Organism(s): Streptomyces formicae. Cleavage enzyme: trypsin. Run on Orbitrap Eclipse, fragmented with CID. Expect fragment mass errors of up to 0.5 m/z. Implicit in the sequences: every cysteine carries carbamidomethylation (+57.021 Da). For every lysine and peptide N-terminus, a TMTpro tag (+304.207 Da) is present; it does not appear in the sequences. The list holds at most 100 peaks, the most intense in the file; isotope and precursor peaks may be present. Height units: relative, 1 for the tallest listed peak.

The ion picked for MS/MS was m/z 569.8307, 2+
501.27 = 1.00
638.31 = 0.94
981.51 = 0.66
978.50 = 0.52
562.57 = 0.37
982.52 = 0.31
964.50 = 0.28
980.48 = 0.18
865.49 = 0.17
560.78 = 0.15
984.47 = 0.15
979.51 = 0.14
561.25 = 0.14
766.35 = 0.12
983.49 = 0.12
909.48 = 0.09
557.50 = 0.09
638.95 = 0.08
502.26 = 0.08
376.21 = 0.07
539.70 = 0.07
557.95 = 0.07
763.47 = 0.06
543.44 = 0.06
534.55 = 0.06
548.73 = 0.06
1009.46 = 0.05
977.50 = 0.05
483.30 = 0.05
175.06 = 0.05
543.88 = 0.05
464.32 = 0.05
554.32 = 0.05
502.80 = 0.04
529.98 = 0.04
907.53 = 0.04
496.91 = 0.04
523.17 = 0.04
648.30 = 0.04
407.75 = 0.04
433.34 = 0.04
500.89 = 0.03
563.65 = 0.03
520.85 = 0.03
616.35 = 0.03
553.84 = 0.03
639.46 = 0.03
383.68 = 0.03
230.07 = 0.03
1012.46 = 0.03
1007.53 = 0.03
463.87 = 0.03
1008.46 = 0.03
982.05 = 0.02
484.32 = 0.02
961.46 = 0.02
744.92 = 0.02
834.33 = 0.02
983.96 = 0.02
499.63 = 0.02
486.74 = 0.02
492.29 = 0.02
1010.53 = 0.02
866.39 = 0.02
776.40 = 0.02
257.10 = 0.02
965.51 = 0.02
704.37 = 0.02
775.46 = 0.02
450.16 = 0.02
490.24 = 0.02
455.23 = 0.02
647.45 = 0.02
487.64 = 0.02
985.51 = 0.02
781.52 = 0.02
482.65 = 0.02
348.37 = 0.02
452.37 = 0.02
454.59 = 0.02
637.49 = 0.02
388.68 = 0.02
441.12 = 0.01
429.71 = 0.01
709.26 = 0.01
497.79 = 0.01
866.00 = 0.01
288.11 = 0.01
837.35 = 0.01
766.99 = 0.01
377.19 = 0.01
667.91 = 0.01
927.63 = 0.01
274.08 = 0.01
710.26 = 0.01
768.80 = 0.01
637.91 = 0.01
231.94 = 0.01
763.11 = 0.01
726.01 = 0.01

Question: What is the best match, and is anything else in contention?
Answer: AFDQVVR
P(correct): 99%
Also possible: none

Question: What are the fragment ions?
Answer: 175.06 -> y1, 376.21 -> b1, 377.19 -> b1 isotope, 483.30 -> y4-H2O, 501.27 -> y4, 502.26 -> y4 isotope, 560.78 -> p-H2O^2, 616.35 -> y5, 638.31 -> b3, 763.47 -> y6, 766.35 -> b4, 865.49 -> b5, 964.50 -> b6, 965.51 -> b6 isotope

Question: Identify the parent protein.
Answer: Putative glycosyltransferase (KY5_4995c, A0A291QEX9), residues 233 to 239.

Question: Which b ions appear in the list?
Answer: b1, b3, b4, b5 and b6.

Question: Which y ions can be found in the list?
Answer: y1, y4, y5 and y6.

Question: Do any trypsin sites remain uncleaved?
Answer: Zero.